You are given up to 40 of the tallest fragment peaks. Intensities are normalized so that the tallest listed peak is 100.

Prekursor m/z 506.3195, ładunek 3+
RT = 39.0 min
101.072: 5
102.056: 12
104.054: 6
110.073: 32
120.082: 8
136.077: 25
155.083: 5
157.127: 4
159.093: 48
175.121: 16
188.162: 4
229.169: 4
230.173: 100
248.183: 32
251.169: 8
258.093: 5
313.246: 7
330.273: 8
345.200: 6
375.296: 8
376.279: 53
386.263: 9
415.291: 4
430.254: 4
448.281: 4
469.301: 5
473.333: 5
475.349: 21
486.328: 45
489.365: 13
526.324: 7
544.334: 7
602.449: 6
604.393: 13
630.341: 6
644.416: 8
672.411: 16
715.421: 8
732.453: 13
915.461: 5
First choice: K[TMT6plex]QWLQEVK[TMT6plex] (90%); else [TMT6plex]-KQWLQEVK[TMT6plex] (5%)
The fragments leave the site open.
Matched intensity: 60%; Bonds covered: 6 of 7; From protein: Aspartate aminotransferase, mitochondrial (Got2, P05202); Location: 338-345; Order not shown by the fragments: K1-Q2
Peak labels (first sequence):
230.173	whole tag
376.279	y1
159.093	immonium W
486.328	b2
475.349	y2
672.411	b3
732.453	y4
604.393	y3
102.056	immonium E
644.416	a3
330.273	a1
715.421	y4-17
101.072	immonium Q
469.301	b2-17
448.281	b5-18^2+

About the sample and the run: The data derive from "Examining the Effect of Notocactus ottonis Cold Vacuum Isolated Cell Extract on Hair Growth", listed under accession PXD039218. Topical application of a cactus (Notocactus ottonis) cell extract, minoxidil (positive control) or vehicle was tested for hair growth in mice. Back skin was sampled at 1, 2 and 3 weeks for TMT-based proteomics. Recorded for this sample: organism: Mus musculus; material: skin; treatment: vehicle (propylene glycol, ethanol, water); time: 1 week; fraction: 4. The protein sample was treated with trypsin for digestion. Spectra from Q Exactive, fragmentation method HCD.